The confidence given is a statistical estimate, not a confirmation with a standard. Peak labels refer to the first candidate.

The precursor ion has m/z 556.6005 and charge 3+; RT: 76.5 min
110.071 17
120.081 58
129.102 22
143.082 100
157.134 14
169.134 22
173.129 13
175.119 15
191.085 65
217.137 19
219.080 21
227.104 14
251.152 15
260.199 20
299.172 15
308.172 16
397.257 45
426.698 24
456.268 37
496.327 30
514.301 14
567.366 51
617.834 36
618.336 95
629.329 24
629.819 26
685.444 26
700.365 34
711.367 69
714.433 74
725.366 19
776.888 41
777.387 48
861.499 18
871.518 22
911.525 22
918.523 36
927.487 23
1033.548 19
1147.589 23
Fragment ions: 260.199 y2, 397.257 y3, 496.327 y4, 567.366 y5, 714.433 y6, 861.499 y7, 918.523 y8, 1033.548 y9, 1147.589 y10, 725.366 y13^2, 219.080 b2, 129.102 y1-18, 629.329 y11-18^2, 629.819 y11-17^2, 191.085 a2, 251.152 internal HL, 308.172 internal AVH, 110.071 immonium H, 120.081 immonium F
Suggested sequence: SMSSQNDGFFAVHLK 99%
Molecular formula: C73H110N20O23S | Calculated mass: 1666.7773 Da | Backbone bonds with an ion: 10 of 14 | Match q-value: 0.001 | Source protein: Unconventional myosin-Ib (MYO1B, O43795) | Neutral mass: 1666.780 Da | Peptide ends: one end was not made by the enzyme

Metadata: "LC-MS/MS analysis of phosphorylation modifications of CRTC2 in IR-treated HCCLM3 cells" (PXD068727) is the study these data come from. The sample comes from Homo sapiens. The sample: strain: HCCLM3; material: cells; treatment: ionizing irradiation; extract: CRTC2 pull-down, tryptic digest. Proteolytic enzyme: trypsin. Spectra from Orbitrap Eclipse, fragmentation method HCD.